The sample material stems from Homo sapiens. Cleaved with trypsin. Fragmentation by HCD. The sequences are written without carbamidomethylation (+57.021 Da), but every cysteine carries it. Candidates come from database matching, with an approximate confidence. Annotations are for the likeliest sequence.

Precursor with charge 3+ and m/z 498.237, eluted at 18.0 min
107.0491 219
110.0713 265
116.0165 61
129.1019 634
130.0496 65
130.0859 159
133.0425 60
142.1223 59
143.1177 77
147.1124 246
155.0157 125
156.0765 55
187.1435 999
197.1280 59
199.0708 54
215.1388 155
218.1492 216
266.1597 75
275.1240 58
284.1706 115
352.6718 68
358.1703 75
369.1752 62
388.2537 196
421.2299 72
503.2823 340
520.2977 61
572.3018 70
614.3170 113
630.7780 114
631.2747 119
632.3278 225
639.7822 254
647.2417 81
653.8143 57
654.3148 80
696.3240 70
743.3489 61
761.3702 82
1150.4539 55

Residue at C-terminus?
Lysine, i.e. K.

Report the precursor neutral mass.
Take the m/z, subtract 1.00728, multiply what remains by 3, and you get 1491.689 Da.

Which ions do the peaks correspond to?
y1 +K = 147.1124 | y2 +A = 218.1492 | y4 +GL = 388.2537 | y5 +N(+0.98) = 503.2823 | y6 +E = 632.3278 | y7 +E = 761.3702 | y10 +NDC = 1150.4539 | y11++ +K = 639.7822 | y12++ +L = 696.3240 | b2 +TL = 215.1388 | b5 +KND = 572.3018 | y1-H2O = 129.1019 | y1-NH3 = 130.0859 | y6-H2O = 614.3170 | y7-H2O = 743.3489 | y11-H2O++ = 630.7780 | y11-NH3++ = 631.2747 | b2-H2O = 197.1280 | a2 = 187.1435 | internal-KND = 358.1703 | immonium C(cam) = 133.0425

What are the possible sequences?
TLKNDCEEN(+0.98)GLAK
Assignment confidence: firm

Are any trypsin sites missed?
Uncut after K3; total 1.

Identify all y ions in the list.
y1, y2, y4, y5, y6, y7, y10, y11 and y12.